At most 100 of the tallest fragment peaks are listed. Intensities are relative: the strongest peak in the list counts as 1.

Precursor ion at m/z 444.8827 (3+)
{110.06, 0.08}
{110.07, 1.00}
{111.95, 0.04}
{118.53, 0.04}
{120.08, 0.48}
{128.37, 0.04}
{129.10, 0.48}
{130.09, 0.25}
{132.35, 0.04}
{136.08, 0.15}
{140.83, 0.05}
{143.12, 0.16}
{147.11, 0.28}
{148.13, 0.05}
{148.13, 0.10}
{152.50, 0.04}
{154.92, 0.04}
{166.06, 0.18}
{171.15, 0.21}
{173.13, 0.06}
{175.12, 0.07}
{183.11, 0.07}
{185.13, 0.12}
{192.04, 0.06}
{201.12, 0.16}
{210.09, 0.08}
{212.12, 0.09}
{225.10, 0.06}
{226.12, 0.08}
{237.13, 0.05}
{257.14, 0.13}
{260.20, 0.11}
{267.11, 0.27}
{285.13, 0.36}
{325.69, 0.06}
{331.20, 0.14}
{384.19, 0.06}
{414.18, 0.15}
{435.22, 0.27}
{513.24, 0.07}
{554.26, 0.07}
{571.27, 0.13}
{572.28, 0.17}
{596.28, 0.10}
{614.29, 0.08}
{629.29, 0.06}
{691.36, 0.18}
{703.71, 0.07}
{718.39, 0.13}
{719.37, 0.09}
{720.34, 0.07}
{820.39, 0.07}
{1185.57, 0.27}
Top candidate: FHEVTFHSSNK (confidence 0.99)
Modifications: none; Formula: C60H85N17O18; Monoisotopic mass: 1331.6258 Da; Precursor error: +0.3 ppm; Bond coverage: 7 of 10; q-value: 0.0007; Stretches of unproven order: V4-T5, S8-N10
Explained peaks: 110.07 (Imm-H) | 120.08 (Imm-F) | 129.10 (y1-H2O) | 285.13 (b2) | 147.11 (y1) | 1185.57 (y10) | 435.22 (y4) | 267.11 (int. HE) | 130.09 (y1-NH3) | 572.28 (y5) | 201.12 (int. VT) | 414.18 (b3) | 257.14 (a2) | 596.28 (b5-H2O) | 614.29 (b5) | 183.11 (int. VT-H2O) | 554.26 (y5-H2O) | 225.10 (int. HS) | 173.13 (int. VT-CO)

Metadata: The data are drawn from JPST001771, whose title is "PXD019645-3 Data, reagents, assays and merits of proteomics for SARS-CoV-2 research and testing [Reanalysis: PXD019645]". The proteins were cleaved with trypsin. Instrument of acquisition: Orbitrap Fusion Lumos.